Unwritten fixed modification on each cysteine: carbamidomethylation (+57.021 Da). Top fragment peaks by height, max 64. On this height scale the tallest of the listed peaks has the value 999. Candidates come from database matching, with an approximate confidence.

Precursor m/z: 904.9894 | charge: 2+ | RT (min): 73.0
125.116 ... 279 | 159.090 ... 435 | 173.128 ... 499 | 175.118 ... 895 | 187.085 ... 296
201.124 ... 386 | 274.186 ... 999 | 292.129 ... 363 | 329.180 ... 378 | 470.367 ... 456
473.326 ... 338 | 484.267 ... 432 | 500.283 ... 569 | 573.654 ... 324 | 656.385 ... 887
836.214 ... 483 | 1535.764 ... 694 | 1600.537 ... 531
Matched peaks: y1 175.118 | y2 274.186 | y4 500.283 | y5 656.385 | y8^2 484.267 | b2 201.124 | a2 173.128 | ISQ internal 329.180
Best match: SISQLLAEVPDRPEVR (0.90)
Formula: C78H133N23O26
Monoisotopic mass: 1807.9792 Da
Bond coverage: 6 of 15
Protein match: 2-amino-4-hydroxy-6-hydroxymethyldihydropteridine pyrophosphokinase (folK, A0A0K2G7E5)
Position in protein: 147-162
Protein's organism: Nitrospira moscoviensis
Observed mass: 1807.964 Da
Residues whose order the peaks leave open: S1-I2, S3-E8, V9-D11, P13-E14

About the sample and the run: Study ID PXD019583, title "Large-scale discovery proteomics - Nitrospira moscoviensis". Species sampled: Nitrospira moscoviensis. Peptides were generated by digestion with trypsin. Source instrument: Q Exactive.